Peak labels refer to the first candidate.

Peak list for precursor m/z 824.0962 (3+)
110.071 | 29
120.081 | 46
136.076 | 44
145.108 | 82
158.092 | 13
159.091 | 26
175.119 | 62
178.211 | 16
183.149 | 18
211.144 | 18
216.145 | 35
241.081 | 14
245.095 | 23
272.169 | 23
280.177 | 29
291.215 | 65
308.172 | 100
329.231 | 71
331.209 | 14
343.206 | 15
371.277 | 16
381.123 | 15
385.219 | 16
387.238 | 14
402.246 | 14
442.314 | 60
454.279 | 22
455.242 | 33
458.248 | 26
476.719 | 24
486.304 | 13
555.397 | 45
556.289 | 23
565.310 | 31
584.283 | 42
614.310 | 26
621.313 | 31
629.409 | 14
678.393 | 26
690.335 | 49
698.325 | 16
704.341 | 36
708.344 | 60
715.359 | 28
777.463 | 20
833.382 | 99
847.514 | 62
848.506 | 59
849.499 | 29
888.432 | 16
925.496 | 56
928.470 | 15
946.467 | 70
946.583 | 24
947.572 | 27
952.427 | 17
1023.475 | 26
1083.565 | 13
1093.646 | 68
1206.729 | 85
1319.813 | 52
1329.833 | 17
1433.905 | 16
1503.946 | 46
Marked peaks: 291.215 is y1 | 454.279 is y2 | 614.310 is y3 | 715.359 is y4 | 925.496 is y6 | 1083.565 is y8 | 387.238 is b2 | 704.341 is b5 | 833.382 is b6 | 946.467 is b7 | 698.325 is y4-17 | 136.076 is Y immonium | 145.108 is tag ion
ID: (+144.10)-ELMGEEILGASLSAPLTC(+57.02)YK(+144.10)
Reliability: 0.99
Mods: an iTRAQ 4-plex tag on the N-terminus, carbamidomethylation on C18 and an iTRAQ 4-plex tag on K20
Elemental formula: C103[13C]6H180N24[15N]2O34S2
Monoisotopic mass: 2469.2739 Da
Precursor error: -2.9 ppm
Explained intensity: 25%
Bonds covered: 10 of 19
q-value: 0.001
Source protein: Leucine--tRNA ligase, cytoplasmic (Lars1, Q8BMJ2)
Position in protein: 353-372
Neutral mass: 2469.267 Da
Order not fixed by the main ion series: E1-L2, M3-E5, L8-L12, S13-A14, P15-L16
Probable second peptide in the scan: (+144.10)-QGQYSPM(+15.99)AIEEQVAVIYAGVR (3+), giving 175.119 is y1 | 331.209 is y3 | 402.246 is y4 | 458.248 is b3 | 565.310 is y5 | 621.313 is b4 | 678.393 is y6 | 708.344 is b5 | 777.463 is y7 | 848.506 is y8 | 947.572 is y9 | 952.427 is b7 | 1023.475 is b8

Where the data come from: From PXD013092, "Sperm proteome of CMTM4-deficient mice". In terms of species, the sample is from Mus musculus. The sample: material: sperm; itraq mix: Cmtm4 knockout and wild type. Enzyme used for proteolysis: trypsin. The instrument was Q Exactive.